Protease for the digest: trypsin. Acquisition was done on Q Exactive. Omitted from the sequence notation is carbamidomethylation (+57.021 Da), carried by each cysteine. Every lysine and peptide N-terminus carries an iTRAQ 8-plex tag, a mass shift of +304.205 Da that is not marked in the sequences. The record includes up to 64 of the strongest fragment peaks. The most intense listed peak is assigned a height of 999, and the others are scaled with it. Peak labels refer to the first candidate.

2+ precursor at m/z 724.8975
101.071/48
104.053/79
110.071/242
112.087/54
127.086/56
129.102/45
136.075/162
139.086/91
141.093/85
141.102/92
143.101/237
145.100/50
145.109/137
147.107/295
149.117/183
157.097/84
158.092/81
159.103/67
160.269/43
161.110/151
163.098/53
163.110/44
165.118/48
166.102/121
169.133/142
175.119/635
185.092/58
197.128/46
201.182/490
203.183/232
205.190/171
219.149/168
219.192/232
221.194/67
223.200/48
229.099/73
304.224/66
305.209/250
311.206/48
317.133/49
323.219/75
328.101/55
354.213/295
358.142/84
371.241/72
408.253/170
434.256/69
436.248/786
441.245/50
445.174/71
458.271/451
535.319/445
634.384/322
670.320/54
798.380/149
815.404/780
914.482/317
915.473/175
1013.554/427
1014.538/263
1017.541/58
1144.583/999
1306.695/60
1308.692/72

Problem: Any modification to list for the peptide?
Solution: Modifications to report: none.

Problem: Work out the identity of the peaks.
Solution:
| m/z | ion |
|---|---|
| 175.119 | y1 +R |
| 371.241 | y3 +PV |
| 458.271 | y4 +S |
| 815.404 | y7 +PME |
| 914.482 | y8 +V |
| 1013.554 | y9 +V |
| 436.248 | b1 +M |
| 535.319 | b2 +V |
| 634.384 | b3 +V |
| 158.092 | y1-NH3 |
| 354.213 | y3-NH3 |
| 441.245 | y4-NH3 |
| 798.380 | y7-NH3 |
| 408.253 | a1 |
| 157.097 | internal SP-CO |
| 169.133 | internal VP-CO |
| 185.092 | internal SP |
| 197.128 | internal VP |
| 229.099 | internal PM |
| 358.142 | internal PME |
| 445.174 | internal PMES |
| 104.053 | imm. M |
| 112.087 | imm. R-NH3 |

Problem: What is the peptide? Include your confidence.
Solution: MVVPMESPVR, 0.98

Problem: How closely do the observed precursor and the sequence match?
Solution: Using the theoretical m/z of 724.8990, one obtains an error of -2.0 ppm.

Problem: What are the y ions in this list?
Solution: y1, y3, y4, y7, y8 and y9.